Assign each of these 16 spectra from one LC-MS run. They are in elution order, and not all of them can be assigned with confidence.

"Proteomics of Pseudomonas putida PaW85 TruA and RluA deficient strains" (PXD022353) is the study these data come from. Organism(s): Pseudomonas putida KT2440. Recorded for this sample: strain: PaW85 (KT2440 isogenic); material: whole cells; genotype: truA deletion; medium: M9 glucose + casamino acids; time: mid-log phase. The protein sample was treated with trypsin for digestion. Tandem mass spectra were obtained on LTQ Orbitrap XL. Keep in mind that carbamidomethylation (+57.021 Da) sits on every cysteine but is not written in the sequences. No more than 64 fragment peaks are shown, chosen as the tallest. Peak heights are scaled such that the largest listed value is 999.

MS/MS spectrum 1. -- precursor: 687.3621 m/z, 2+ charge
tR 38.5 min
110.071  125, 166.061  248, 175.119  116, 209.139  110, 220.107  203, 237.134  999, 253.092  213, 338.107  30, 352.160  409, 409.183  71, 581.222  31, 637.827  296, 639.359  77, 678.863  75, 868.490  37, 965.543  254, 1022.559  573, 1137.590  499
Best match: VHDGPPPERLEK [0.90]
Calculated monoisotopic mass: 1372.7099 Da | Precursor error: -0.2 ppm | Share of listed intensity explained: 82%
Peak identities:
110.071  125 [imm H], 166.061  248 [n/a], 175.119  116 [n/a], 209.139  110 [a2], 220.107  203 [n/a], 237.134  999 [b2], 253.092  213 [internal-HD], 338.107  30 [n/a], 352.160  409 [b3], 409.183  71 [b4], 581.222  31 [n/a], 637.827  296 [y11^2], 639.359  77 [n/a], 678.863  75 [n/a], 868.490  37 [y7], 965.543  254 [y8], 1022.559  573 [y9], 1137.590  499 [y10]

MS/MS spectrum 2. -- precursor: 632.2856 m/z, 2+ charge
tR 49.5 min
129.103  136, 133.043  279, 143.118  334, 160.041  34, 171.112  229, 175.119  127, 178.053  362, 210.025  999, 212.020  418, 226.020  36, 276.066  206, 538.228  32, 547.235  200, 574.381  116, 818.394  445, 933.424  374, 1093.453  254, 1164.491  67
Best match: VACDGETDLQR [0.99]
Calculated monoisotopic mass: 1262.5561 Da | Precursor error: +0.4 ppm | Share of listed intensity explained: 55%
Peak identities:
129.103  136 [n/a], 133.043  279 [imm C(cam)], 143.118  334 [a2], 160.041  34 [n/a], 171.112  229 [b2], 175.119  127 [y1], 178.053  362 [n/a], 210.025  999 [n/a], 212.020  418 [n/a], 226.020  36 [n/a], 276.066  206 [internal-CD], 538.228  32 [y9-H2O^2], 547.235  200 [y9^2], 574.381  116 [n/a], 818.394  445 [y7], 933.424  374 [y8], 1093.453  254 [y9], 1164.491  67 [y10]

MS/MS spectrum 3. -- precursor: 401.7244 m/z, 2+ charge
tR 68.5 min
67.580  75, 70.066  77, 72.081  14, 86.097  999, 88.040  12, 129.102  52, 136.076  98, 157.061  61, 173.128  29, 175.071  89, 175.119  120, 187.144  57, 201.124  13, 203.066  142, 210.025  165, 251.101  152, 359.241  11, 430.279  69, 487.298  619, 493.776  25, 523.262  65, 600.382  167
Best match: SDIGALAR [0.99]
Calculated monoisotopic mass: 801.4345 Da | Precursor error: -0.3 ppm | Share of listed intensity explained: 72%
Peak identities:
67.580  75 [n/a], 70.066  77 [n/a], 72.081  14 [n/a], 86.097  999 [imm L/I], 88.040  12 [imm D], 129.102  52 [n/a], 136.076  98 [n/a], 157.061  61 [n/a], 173.128  29 [n/a], 175.071  89 [a2], 175.119  120 [y1], 187.144  57 [n/a], 201.124  13 [n/a], 203.066  142 [b2], 210.025  165 [n/a], 251.101  152 [n/a], 359.241  11 [y3], 430.279  69 [y4], 487.298  619 [y5], 493.776  25 [n/a], 523.262  65 [n/a], 600.382  167 [y6]

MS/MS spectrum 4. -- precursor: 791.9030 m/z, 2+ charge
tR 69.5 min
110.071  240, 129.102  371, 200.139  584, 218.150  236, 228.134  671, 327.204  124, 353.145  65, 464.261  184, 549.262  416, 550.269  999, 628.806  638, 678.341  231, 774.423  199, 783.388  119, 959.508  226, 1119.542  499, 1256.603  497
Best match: NIVHCGEVGTGQIAK [0.90]
Calculated monoisotopic mass: 1581.7933 Da | Precursor error: -1.2 ppm | Share of listed intensity explained: 73%
Peak identities:
110.071  240 [imm H], 129.102  371 [y1-H2O], 200.139  584 [a2], 218.150  236 [y2], 228.134  671 [b2], 327.204  124 [b3], 353.145  65 [n/a], 464.261  184 [b4], 549.262  416 [n/a], 550.269  999 [n/a], 628.806  638 [y12^2], 678.341  231 [y13^2], 774.423  199 [n/a], 783.388  119 [p-NH3^2], 959.508  226 [y10], 1119.542  499 [y11], 1256.603  497 [y12]

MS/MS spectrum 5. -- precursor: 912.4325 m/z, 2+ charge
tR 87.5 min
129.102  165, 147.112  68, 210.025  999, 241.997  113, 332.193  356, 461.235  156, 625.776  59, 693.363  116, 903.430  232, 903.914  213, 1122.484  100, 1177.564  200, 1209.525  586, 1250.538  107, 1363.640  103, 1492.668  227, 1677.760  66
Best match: ELCREYAAEQIEGQK [0.90]
Calculated monoisotopic mass: 1822.8520 Da | Precursor error: -0.8 ppm | Share of listed intensity explained: 48%
Peak identities:
129.102  165 [y1-H2O], 147.112  68 [y1], 210.025  999 [n/a], 241.997  113 [n/a], 332.193  356 [y3], 461.235  156 [y4], 625.776  59 [b10^2], 693.363  116 [n/a], 903.430  232 [p-H2O^2], 903.914  213 [p-NH3^2], 1122.484  100 [b9], 1177.564  200 [n/a], 1209.525  586 [n/a], 1250.538  107 [b10], 1363.640  103 [b11], 1492.668  227 [b12], 1677.760  66 [b14]

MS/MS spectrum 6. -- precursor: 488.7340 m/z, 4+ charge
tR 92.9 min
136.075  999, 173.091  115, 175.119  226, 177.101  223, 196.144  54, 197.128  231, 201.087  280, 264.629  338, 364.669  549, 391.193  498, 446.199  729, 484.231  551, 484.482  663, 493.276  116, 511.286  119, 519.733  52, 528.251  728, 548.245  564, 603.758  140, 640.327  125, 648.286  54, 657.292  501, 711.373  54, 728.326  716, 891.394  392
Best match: QLSKAEAEGFYAEHSER [0.99]
Calculated monoisotopic mass: 1950.9072 Da | Precursor error: -0.1 ppm | Share of listed intensity explained: 92%
Peak identities:
136.075  999 [imm Y], 173.091  115 [internal-AE-CO], 175.119  226 [y1], 177.101  223 [n/a], 196.144  54 [n/a], 197.128  231 [n/a], 201.087  280 [internal-AE], 264.629  338 [y4^2], 364.669  549 [y6^2], 391.193  498 [y3], 446.199  729 [y7^2], 484.231  551 [p-H2O^4], 484.482  663 [p-H2O^4 13C], 493.276  116 [n/a], 511.286  119 [b5-NH3], 519.733  52 [y8^2], 528.251  728 [y4], 548.245  564 [y9^2], 603.758  140 [y10-H2O^2], 640.327  125 [b6-NH3], 648.286  54 [y11^2], 657.292  501 [y5], 711.373  54 [n/a], 728.326  716 [y6], 891.394  392 [y7]

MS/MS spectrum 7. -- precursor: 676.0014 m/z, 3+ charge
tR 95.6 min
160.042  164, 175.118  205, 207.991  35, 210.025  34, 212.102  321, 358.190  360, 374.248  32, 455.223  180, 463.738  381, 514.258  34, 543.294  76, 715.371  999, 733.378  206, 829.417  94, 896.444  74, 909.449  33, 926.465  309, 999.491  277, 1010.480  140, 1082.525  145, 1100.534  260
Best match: AAVSFHGTLDTPNPEDAKR [0.90]
Calculated monoisotopic mass: 2024.9916 Da | Precursor error: -4.5 ppm | Share of listed intensity explained: 86%
Peak identities:
160.042  164 [n/a], 175.118  205 [y1], 207.991  35 [n/a], 210.025  34 [n/a], 212.102  321 [internal-PN], 358.190  360 [y6^2], 374.248  32 [y3], 455.223  180 [y8-NH3^2], 463.738  381 [y8^2], 514.258  34 [y9^2], 543.294  76 [n/a], 715.371  999 [y6], 733.378  206 [n/a], 829.417  94 [y7], 896.444  74 [n/a], 909.449  33 [y8-NH3], 926.465  309 [y8], 999.491  277 [b10], 1010.480  140 [y9-NH3], 1082.525  145 [b11-H2O], 1100.534  260 [b11]

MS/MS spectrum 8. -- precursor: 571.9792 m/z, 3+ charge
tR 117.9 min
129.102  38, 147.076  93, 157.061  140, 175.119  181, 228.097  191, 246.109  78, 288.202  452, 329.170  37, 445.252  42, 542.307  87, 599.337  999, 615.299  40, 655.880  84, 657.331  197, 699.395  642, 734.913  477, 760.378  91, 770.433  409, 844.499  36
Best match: SSAASIPLNIEAQTRR [0.90]
Calculated monoisotopic mass: 1712.9169 Da | Precursor error: -0.7 ppm | Share of listed intensity explained: 76%
Peak identities:
129.102  38 [n/a], 147.076  93 [a2], 157.061  140 [b2-H2O], 175.119  181 [y1], 228.097  191 [b3-H2O], 246.109  78 [b3], 288.202  452 [n/a], 329.170  37 [n/a], 445.252  42 [n/a], 542.307  87 [n/a], 599.337  999 [y10^2], 615.299  40 [n/a], 655.880  84 [y11^2], 657.331  197 [n/a], 699.395  642 [y12^2], 734.913  477 [y13^2], 760.378  91 [n/a], 770.433  409 [y14^2], 844.499  36 [n/a]

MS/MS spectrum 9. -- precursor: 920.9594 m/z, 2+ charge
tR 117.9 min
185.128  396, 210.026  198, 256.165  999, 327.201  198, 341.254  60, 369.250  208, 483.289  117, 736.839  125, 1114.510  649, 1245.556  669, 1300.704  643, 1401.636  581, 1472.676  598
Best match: ALAIAGVMGGEHSGVNTEK [0.90]
Calculated monoisotopic mass: 1839.9149 Da | Precursor error: -5.8 ppm | Share of listed intensity explained: 79%
Peak identities:
185.128  396 [b2], 210.026  198 [n/a], 256.165  999 [b3], 327.201  198 [n/a], 341.254  60 [a4], 369.250  208 [b4], 483.289  117 [n/a], 736.839  125 [y15^2], 1114.510  649 [y11], 1245.556  669 [y12], 1300.704  643 [n/a], 1401.636  581 [y14], 1472.676  598 [y15]

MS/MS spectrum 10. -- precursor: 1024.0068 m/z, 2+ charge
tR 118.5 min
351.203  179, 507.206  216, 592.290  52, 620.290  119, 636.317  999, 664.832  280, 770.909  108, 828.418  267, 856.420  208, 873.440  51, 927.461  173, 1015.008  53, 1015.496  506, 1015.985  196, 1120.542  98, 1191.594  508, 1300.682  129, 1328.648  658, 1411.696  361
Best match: LYDDLVHAQNNKPGMFGK [0.90]
Calculated monoisotopic mass: 2045.9993 Da | Precursor error: -0.1 ppm | Share of listed intensity explained: 92%
Peak identities:
351.203  179 [y3], 507.206  216 [b4], 592.290  52 [n/a], 620.290  119 [b5], 636.317  999 [y6], 664.832  280 [y12^2], 770.909  108 [y14^2], 828.418  267 [y15^2], 856.420  208 [b7], 873.440  51 [n/a], 927.461  173 [b8], 1015.008  53 [p-H2O^2], 1015.496  506 [p-NH3^2], 1015.985  196 [n/a], 1120.542  98 [y10], 1191.594  508 [y11], 1300.682  129 [n/a], 1328.648  658 [y12], 1411.696  361 [b12]

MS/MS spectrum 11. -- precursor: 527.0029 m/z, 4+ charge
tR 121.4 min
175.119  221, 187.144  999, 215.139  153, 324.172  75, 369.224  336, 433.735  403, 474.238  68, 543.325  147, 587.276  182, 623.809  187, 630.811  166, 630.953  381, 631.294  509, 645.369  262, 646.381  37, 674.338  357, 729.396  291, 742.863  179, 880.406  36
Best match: TLMGSMHTGLEERPGGFER [0.90]
Calculated monoisotopic mass: 2103.9830 Da | Precursor error: -0.2 ppm | Share of listed intensity explained: 55%
Peak identities:
175.119  221 [y1], 187.144  999 [a2], 215.139  153 [b2], 324.172  75 [n/a], 369.224  336 [n/a], 433.735  403 [n/a], 474.238  68 [y8^2], 543.325  147 [n/a], 587.276  182 [y16^3], 623.809  187 [y11^2], 630.811  166 [n/a], 630.953  381 [y17^3], 631.294  509 [n/a], 645.369  262 [n/a], 646.381  37 [n/a], 674.338  357 [y12^2], 729.396  291 [n/a], 742.863  179 [y13^2], 880.406  36 [y16^2]

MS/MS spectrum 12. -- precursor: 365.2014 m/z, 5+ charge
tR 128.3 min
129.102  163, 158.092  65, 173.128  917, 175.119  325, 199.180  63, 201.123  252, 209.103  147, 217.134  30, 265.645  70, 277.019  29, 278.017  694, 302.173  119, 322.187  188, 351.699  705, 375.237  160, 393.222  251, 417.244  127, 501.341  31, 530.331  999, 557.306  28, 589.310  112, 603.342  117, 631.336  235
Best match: IMAHLAKDEGLLHAFR [0.90]
Calculated monoisotopic mass: 1820.9720 Da | Precursor error: -0.7 ppm | Share of listed intensity explained: 16%
Peak identities:
129.102  163 [n/a], 158.092  65 [y1-NH3], 173.128  917 [n/a], 175.119  325 [y1], 199.180  63 [n/a], 201.123  252 [n/a], 209.103  147 [n/a], 217.134  30 [a2], 265.645  70 [y4^2], 277.019  29 [n/a], 278.017  694 [n/a], 302.173  119 [n/a], 322.187  188 [y2], 351.699  705 [n/a], 375.237  160 [n/a], 393.222  251 [y3], 417.244  127 [n/a], 501.341  31 [n/a], 530.331  999 [n/a], 557.306  28 [n/a], 589.310  112 [n/a], 603.342  117 [n/a], 631.336  235 [n/a]

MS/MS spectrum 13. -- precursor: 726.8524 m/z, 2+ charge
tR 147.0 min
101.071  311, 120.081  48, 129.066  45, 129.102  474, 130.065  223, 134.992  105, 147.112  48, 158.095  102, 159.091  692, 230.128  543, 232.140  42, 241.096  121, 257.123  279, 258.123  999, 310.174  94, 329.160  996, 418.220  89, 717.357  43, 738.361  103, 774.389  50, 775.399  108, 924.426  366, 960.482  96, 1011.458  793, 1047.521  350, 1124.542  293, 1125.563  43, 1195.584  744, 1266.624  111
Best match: WAALSGEAEDIYK [0.99]
Calculated monoisotopic mass: 1451.6933 Da | Precursor error: -2.1 ppm | Share of listed intensity explained: 75%
Peak identities:
101.071  311 [n/a], 120.081  48 [n/a], 129.066  45 [n/a], 129.102  474 [y1-H2O], 130.065  223 [n/a], 134.992  105 [n/a], 147.112  48 [y1], 158.095  102 [n/a], 159.091  692 [imm W], 230.128  543 [a2], 232.140  42 [n/a], 241.096  121 [n/a], 257.123  279 [n/a], 258.123  999 [b2], 310.174  94 [y2], 329.160  996 [b3], 418.220  89 [n/a], 717.357  43 [n/a], 738.361  103 [y6], 774.389  50 [n/a], 775.399  108 [n/a], 924.426  366 [y8], 960.482  96 [n/a], 1011.458  793 [y9], 1047.521  350 [n/a], 1124.542  293 [y10], 1125.563  43 [n/a], 1195.584  744 [y11], 1266.624  111 [y12]

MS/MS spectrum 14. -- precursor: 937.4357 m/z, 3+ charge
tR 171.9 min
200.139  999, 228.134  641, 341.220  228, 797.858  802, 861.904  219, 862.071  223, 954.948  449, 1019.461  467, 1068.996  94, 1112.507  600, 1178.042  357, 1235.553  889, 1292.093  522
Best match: NLLDMSVEWKPTSADNETFEGRDR [0.90]
Calculated monoisotopic mass: 2809.2977 Da | Precursor error: -4.4 ppm | Share of listed intensity explained: 97%
Peak identities:
200.139  999 [a2], 228.134  641 [b2], 341.220  228 [b3], 797.858  802 [y14^2], 861.904  219 [y15^2], 862.071  223 [n/a], 954.948  449 [y16^2], 1019.461  467 [y17^2], 1068.996  94 [y18^2], 1112.507  600 [y19^2], 1178.042  357 [y20^2], 1235.553  889 [y21^2], 1292.093  522 [y22^2]

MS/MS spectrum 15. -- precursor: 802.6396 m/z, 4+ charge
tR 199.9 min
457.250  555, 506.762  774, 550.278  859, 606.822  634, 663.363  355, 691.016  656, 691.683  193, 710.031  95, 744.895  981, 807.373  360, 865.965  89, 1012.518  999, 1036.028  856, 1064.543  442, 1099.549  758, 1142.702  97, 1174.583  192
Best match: FGVSEGMVMAAGPGGEEIYLLSPDSGAKPGQR [0.90]
Calculated monoisotopic mass: 3206.5376 Da | Precursor error: -2.6 ppm | Share of listed intensity explained: 95%
Peak identities:
457.250  555 [y4], 506.762  774 [y10^2], 550.278  859 [y11^2], 606.822  634 [y12^2], 663.363  355 [y13^2], 691.016  656 [y20^3], 691.683  193 [n/a], 710.031  95 [y21^3], 744.895  981 [y14^2], 807.373  360 [b8], 865.965  89 [y16^2], 1012.518  999 [y10], 1036.028  856 [y20^2], 1064.543  442 [y21^2], 1099.549  758 [y11], 1142.702  97 [n/a], 1174.583  192 [n/a]

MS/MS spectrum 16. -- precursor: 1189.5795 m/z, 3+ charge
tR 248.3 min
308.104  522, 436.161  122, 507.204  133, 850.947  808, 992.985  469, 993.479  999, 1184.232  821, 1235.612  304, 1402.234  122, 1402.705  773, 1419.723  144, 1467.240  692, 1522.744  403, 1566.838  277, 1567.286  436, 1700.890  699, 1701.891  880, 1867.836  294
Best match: FCQAQEGNEAVKEFVEPLAAINKEWGELTMK [0.45]; alternatively FCQAQEGNEAVKEFVEPLAALNKEWGELTMK [0.45]
Mass alone cannot separate the I and L versions.
Peak identities, taking the likeliest candidate:
308.104  522 [b2], 436.161  122 [b3], 507.204  133 [b4], 850.947  808 [y15^2], 992.985  469 [n/a], 993.479  999 [y8], 1184.232  821 [n/a], 1235.612  304 [y10], 1402.234  122 [y25^2], 1402.705  773 [y12-NH3], 1419.723  144 [y12], 1467.240  692 [n/a], 1522.744  403 [n/a], 1566.838  277 [n/a], 1567.286  436 [n/a], 1700.890  699 [y15], 1701.891  880 [y15 13C], 1867.836  294 [n/a]